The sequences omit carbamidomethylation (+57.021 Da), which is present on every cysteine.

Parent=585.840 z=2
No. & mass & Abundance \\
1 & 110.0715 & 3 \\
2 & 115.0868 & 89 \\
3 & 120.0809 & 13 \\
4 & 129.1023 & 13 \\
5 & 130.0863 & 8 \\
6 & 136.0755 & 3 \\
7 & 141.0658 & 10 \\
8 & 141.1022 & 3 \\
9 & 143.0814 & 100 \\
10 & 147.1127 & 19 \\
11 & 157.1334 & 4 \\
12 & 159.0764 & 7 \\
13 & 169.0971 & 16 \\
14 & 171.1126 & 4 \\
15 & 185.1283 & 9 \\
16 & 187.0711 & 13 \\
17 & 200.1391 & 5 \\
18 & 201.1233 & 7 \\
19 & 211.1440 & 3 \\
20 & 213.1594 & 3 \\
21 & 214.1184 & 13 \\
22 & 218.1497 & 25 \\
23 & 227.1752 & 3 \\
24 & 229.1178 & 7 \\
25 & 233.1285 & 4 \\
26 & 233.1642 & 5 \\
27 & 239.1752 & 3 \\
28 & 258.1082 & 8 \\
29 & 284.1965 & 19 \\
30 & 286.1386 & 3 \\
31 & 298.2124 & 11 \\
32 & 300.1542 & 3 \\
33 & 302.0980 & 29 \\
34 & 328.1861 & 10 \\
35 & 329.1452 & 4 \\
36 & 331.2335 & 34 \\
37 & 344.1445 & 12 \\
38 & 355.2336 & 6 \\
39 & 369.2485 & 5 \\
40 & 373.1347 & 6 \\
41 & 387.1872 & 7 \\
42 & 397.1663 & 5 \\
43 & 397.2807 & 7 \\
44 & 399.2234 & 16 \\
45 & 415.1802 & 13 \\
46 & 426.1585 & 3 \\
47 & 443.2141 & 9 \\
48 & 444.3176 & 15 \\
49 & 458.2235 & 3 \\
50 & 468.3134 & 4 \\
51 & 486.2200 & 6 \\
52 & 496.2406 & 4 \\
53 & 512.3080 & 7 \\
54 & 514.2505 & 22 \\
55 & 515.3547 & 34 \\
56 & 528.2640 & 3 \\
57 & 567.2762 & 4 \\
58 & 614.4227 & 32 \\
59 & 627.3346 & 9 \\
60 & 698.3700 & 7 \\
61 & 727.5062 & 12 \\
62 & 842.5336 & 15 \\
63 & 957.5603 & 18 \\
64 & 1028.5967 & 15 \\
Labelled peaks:
a2 115.0868
y1-H2O 129.1023
y1-NH3 130.0863
b2 143.0814
y1 147.1127
int(AI-CO) 157.1334
int(AD-CO) 159.0764
int(VA) 171.1126
int(AI) 185.1283
int(AD) 187.0711
y2-H2O 200.1391
y2-NH3 201.1233
int(LV) 213.1594
b3 214.1184
y2 218.1497
int(IL) 227.1752
int(DL) 229.1178
int(AAD) 258.1082
int(LVA) 284.1965
int(AIL) 298.2124
int(ADD) 302.0980
int(DLV) 328.1861
b4 329.1452
y3 331.2335
int(DDL) 344.1445
int(AILA) 369.2485
int(AADD) 373.1347
int(LVAI) 397.2807
int(DLVA) 399.2234
int(ADDL) 415.1802
b5-H2O 426.1585
int(DDLV) 443.2141
y4 444.3176
y5 515.3547
y6 614.4227
y7 727.5062
y8 842.5336
y9 957.5603
y10 1028.5967
First choice: AAADDLVAILAK
Estimated probability: 0.99
Not ruled out: -
Theoretical neutral mass: 1169.6656 Da
Explained intensity: 81%
Bonds covered: 10 of 11
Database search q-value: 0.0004
Source protein: Deoxyribonuclease TATDN1 (LOC118265786, A0A9R0CZC6)
Protein's organism: Spodoptera frugiperda
Neutral mass: 1169.665 Da
Order not shown by the fragments: none

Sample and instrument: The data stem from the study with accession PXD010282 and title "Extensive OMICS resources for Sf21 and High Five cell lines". Species listed for the study: Spodoptera frugiperda and Trichoplusia ni. Recorded for this sample: strain: Sf21; material: cells; extract: tryptic peptides, high pH reversed-phase prefractionated; method: MaxQuant Andromeda peak list, HCD FTMS. Proteins were subjected to digestion with trypsin. These are deconvoluted peaks, so an ion of higher charge, the precursor included, can appear at its 1+ m/z.